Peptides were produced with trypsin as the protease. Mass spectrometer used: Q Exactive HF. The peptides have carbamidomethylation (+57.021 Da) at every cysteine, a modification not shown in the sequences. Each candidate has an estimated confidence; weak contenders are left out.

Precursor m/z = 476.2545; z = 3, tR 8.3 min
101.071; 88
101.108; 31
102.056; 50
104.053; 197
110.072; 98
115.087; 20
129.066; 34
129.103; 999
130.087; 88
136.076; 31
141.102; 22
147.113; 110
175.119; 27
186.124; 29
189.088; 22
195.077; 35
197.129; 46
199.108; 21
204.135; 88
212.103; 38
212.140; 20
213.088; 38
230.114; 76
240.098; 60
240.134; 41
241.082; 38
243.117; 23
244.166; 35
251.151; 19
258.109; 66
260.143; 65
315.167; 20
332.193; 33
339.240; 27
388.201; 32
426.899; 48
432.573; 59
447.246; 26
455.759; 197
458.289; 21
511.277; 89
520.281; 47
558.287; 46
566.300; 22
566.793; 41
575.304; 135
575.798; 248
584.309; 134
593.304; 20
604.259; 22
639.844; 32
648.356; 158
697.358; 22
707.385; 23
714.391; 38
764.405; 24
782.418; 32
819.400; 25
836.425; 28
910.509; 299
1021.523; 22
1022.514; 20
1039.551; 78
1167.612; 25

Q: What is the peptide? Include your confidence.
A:
1. MKQEPVKPQEGR: almost certain, 99%

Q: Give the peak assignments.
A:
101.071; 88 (immonium Q)
101.108; 31 (immonium K)
102.056; 50 (immonium E)
104.053; 197 (immonium M)
110.072; 98 (n/a)
115.087; 20 (n/a)
129.066; 34 (n/a)
129.103; 999 (n/a)
130.087; 88 (n/a)
136.076; 31 (n/a)
141.102; 22 (n/a)
147.113; 110 (n/a)
175.119; 27 (y1+)
186.124; 29 (n/a)
189.088; 22 (n/a)
195.077; 35 (n/a)
197.129; 46 (int PV)
199.108; 21 (n/a)
204.135; 88 (n/a)
212.103; 38 (n/a)
212.140; 20 (n/a)
213.088; 38 (n/a)
230.114; 76 (int QE-CO)
240.098; 60 (int QE-H2O)
240.134; 41 (n/a)
241.082; 38 (n/a)
243.117; 23 (b2-NH3+)
244.166; 35 (n/a)
251.151; 19 (n/a)
258.109; 66 (int QE)
260.143; 65 (b2+)
315.167; 20 (n/a)
332.193; 33 (n/a)
339.240; 27 (n/a)
388.201; 32 (b3+)
426.899; 48 (n/a)
432.573; 59 (y11+++)
447.246; 26 (y8-NH3++)
455.759; 197 (y8++)
458.289; 21 (n/a)
511.277; 89 (y9-H2O++)
520.281; 47 (y9++)
558.287; 46 (n/a)
566.300; 22 (n/a)
566.793; 41 (n/a)
575.304; 135 (y10-H2O++)
575.798; 248 (y10-NH3++)
584.309; 134 (y10++)
593.304; 20 (n/a)
604.259; 22 (n/a)
639.844; 32 (y11-NH3++)
648.356; 158 (y11++)
697.358; 22 (y6-NH3+)
707.385; 23 (n/a)
714.391; 38 (y6+)
764.405; 24 (n/a)
782.418; 32 (n/a)
819.400; 25 (n/a)
836.425; 28 (n/a)
910.509; 299 (y8+)
1021.523; 22 (n/a)
1022.514; 20 (n/a)
1039.551; 78 (y9+)
1167.612; 25 (y10+)